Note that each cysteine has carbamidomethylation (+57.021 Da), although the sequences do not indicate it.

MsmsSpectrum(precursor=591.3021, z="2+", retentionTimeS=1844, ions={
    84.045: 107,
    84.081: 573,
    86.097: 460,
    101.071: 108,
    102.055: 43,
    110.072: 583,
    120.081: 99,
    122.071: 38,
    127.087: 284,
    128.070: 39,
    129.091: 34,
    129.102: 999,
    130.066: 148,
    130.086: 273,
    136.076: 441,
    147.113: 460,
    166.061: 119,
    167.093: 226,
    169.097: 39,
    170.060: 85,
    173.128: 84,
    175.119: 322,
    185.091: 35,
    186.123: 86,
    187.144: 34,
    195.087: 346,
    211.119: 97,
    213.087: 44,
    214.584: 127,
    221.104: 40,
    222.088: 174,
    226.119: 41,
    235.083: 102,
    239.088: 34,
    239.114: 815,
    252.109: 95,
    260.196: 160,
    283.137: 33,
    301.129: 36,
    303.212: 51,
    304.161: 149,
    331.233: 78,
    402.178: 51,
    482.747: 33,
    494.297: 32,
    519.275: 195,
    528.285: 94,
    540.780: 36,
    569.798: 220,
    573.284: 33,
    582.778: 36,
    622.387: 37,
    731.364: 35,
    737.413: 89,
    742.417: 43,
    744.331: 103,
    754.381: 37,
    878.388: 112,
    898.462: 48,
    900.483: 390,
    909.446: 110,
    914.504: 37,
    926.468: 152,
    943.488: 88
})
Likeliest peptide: THYDK(+43.01)YALK, fairly high
Theoretical neutral mass: 1180.5877 Da; Mass error: +1.7 ppm; Intensity explained: 53%; Cleavages seen: 7 of 8; From protein: ATP synthase subunit d, mitochondrial (DPMN_025155, A0A9D4LQS5); Organism: Dreissena polymorpha; Precursor neutral mass: 1180.590 Da; Residues whose order the peaks leave open: D4-K5
Assigned peaks:
| m/z | ion |
|---|---|
| 84.081 | immonium K-NH3 |
| 86.097 | immonium L/I |
| 110.072 | immonium H |
| 129.102 | y(1)-H2O |
| 130.086 | y(1)-NH3 |
| 136.076 | immonium Y |
| 147.113 | y(1) |
| 211.119 | a(2) |
| 221.104 | b(2)-H2O |
| 239.114 | b(2) |
| 260.196 | y(2) |
| 331.233 | y(3) |
| 402.178 | b(3) |
| 494.297 | y(4) |
| 540.780 | y(8)^2+ |
| 926.468 | y(7)-NH3 |
| 943.488 | y(7) |

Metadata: The sample analysed here came from Dreissena polymorpha. Digested with trypsin. Instrument: Q Exactive.